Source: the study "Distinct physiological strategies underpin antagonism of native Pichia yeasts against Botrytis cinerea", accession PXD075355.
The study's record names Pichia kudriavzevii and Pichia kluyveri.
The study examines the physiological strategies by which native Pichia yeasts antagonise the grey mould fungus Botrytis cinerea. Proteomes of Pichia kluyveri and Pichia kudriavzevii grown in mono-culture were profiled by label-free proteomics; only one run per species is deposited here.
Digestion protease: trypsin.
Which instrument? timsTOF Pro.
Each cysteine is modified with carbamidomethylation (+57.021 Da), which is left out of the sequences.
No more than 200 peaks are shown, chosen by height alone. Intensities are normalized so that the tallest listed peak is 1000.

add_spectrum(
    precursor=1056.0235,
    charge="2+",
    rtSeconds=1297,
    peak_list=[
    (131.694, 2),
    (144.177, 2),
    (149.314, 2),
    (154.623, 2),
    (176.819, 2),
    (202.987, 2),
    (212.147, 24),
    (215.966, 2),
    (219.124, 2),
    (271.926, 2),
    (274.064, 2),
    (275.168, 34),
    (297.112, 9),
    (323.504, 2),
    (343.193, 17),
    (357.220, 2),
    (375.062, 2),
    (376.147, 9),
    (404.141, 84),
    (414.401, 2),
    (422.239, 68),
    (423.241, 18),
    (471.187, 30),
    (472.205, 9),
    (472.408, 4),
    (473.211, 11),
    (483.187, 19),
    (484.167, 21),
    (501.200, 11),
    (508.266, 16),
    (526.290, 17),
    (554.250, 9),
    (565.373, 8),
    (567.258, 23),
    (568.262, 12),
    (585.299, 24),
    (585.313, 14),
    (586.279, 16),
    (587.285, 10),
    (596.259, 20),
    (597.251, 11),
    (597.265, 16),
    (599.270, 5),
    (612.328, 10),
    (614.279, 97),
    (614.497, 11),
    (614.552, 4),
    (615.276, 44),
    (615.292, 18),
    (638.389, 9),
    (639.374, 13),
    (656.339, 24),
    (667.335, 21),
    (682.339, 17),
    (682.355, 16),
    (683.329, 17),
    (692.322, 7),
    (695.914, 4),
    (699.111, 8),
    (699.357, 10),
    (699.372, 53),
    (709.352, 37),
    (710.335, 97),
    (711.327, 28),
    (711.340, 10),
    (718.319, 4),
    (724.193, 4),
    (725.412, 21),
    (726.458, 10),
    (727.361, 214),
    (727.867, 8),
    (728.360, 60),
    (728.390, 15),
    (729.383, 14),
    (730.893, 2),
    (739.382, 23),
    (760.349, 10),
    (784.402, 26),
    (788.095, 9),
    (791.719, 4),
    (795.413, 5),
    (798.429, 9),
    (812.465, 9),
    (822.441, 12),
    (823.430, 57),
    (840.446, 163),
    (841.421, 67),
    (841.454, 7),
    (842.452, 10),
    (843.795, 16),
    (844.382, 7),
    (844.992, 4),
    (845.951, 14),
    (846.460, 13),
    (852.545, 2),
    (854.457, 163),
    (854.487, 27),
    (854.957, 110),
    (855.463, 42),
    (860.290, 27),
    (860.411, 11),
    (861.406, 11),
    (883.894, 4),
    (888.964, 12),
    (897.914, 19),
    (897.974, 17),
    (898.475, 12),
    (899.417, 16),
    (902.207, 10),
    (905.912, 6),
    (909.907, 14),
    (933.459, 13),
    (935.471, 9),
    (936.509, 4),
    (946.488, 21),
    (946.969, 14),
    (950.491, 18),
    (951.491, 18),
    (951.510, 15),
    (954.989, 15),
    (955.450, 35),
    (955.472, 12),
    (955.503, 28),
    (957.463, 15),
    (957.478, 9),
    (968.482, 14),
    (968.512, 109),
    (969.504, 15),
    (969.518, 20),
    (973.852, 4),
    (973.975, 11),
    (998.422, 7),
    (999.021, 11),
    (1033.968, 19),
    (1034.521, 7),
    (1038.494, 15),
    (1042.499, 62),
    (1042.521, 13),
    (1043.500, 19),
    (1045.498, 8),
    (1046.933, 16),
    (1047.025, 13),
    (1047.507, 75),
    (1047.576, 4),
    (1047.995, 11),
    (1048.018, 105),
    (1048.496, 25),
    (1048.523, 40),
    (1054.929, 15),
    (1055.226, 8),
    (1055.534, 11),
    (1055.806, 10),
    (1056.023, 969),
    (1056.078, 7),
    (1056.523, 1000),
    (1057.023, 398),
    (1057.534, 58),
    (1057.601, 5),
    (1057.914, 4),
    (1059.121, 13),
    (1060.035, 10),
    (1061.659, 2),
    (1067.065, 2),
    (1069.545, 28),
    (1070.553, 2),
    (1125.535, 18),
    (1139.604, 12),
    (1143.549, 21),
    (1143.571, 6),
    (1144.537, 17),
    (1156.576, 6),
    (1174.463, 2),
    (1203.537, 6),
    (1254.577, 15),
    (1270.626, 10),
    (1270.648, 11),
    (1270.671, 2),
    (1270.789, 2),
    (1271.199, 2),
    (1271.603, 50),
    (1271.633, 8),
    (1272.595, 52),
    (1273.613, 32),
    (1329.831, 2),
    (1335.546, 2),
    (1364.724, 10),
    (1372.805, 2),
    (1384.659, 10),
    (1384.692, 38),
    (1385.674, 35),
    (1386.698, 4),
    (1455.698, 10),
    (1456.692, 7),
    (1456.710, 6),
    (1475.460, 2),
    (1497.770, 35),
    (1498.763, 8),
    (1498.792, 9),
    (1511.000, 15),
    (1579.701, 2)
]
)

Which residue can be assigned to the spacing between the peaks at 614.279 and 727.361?
The observed gap, 113.082, agrees with the residue mass of leucine or isoleucine (L/I), 113.084.

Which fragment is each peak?
275.168 -> y3+ +AGK, 422.239 -> y4+ +F, 585.299 -> y5+ +Y, 656.339 -> y6+ +A, 784.402 -> y8+ +GA, 841.421 -> y9+ +G, 955.472 -> y10+ +N, 1042.499 -> y11+ +S, 1143.549 -> y12+ +T, 1271.603 -> y13+ +Q, 1384.692 -> y14+ +L, 1497.770 -> y15+ +I, 854.457 -> y17++ +PI, 897.974 -> y18++ +S, 954.989 -> y19++ +N, 404.141 -> b4+, 501.200 -> b5+ +P, 614.279 -> b6+ +I, 727.361 -> b7+ +I, 840.446 -> b8+ +L, 968.512 -> b9+ +Q, 1069.545 -> b10+ +T, 1156.576 -> b11+ +S, 1270.648 -> b12+ +N, 1384.659 -> b14+ +GG, 1455.698 -> b15+ +A, 1125.535 -> y12-H2O+, 1254.577 -> y13-NH3+, 845.951 -> y17-NH3++, 888.964 -> y18-H2O++, 946.488 -> y19-NH3++, 483.187 -> b5-H2O+, 484.167 -> b5-NH3+, 596.259 -> b6-H2O+, 597.251 -> b6-NH3+, 709.352 -> b7-H2O+, 710.335 -> b7-NH3+, 822.441 -> b8-H2O+, 823.430 -> b8-NH3+, 950.491 -> b9-H2O+, 951.491 -> b9-NH3+, 376.147 -> a4+, 586.279 -> a6+, 699.372 -> a7+, 1047.025 -> prec-H2O++, 1047.507 -> prec-NH3++, 1056.023 -> prec++, 565.373 -> internal PIILQ, 423.241 -> y4+ M+1, 587.285 -> a6+ M+1, 711.340 -> b7-NH3+ M+1, 728.360 -> b7+ M+1, 841.454 -> b8+ M+1, 854.957 -> y17++ M+1, 855.463 -> y17++ M+2, 898.475 -> y18++ M+1, 969.518 -> b9+ M+1, 1043.500 -> y11+ M+1, 1056.523 -> prec++ M+1, 1057.023 -> prec++ M+2, 1057.534 -> prec++ M+3, 1070.553 -> b10+ M+1, 1272.595 -> y13+ M+1, 1456.692 -> b15+ M+1, 1456.710 -> b15+ M+1, 1498.763 -> y15+ M+1

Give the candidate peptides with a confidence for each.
{"DSNSPIILQTSNGGAAYFAGK": 0.99}

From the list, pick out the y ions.
y3, y4, y5, y6, y8, y9, y10, y11, y12, y13, y14, y15, y17, y18 and y19.

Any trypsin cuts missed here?
Missed cleavages: none.

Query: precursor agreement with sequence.
Error in ppm: -0.3 (calculated m/z 1056.0238).

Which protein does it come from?
Fructose-bisphosphate aldolase (DAPK24_044280, A0AAV5R8F9, Pichia kluyveri), residues 52 to 72.